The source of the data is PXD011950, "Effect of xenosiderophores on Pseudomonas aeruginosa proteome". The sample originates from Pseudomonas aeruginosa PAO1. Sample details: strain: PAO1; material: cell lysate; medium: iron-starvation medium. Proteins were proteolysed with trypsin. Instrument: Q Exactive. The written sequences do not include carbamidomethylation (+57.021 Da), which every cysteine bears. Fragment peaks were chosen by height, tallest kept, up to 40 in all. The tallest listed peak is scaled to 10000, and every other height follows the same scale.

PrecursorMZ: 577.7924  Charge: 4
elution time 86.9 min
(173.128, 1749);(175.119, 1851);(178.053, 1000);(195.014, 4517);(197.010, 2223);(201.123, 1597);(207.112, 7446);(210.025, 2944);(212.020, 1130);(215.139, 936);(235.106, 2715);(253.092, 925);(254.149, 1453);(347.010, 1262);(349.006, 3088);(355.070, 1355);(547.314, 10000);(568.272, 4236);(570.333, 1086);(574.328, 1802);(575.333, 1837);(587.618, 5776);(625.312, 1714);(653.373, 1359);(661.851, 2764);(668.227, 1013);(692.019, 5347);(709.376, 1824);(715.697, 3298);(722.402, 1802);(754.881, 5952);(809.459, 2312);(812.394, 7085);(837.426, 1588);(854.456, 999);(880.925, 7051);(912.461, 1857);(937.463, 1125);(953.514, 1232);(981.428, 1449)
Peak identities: internal SL-28 = 173.13 | y(1) = 175.12 | internal SL = 201.12 | a(2) = 207.11 | b(2) = 235.11 | internal HD = 253.09 | y(10)^2+ = 547.31 | y(5) = 570.33 | y(17)^3+ = 587.62 | y(18)^3+ = 625.31 | y(13)^2+ = 661.85 | y(20)^3+ = 692.02 | y(21)^3+ = 715.70 | y(15)^2+ = 754.88 | y(8) = 809.46 | y(16)^2+ = 812.39 | y(17)^2+ = 880.93 | y(18)^2+ = 937.46
Sequence: YASLIHDGEGGDQRPAAPQGLR, 0.99
Modifications: none; Formula: C98H154N32O33; Error: +2.1 ppm; Bonds covered: 11 of 21; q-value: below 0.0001; Protein: chitinase (chiC, Q9I1H5); Residues: 329-350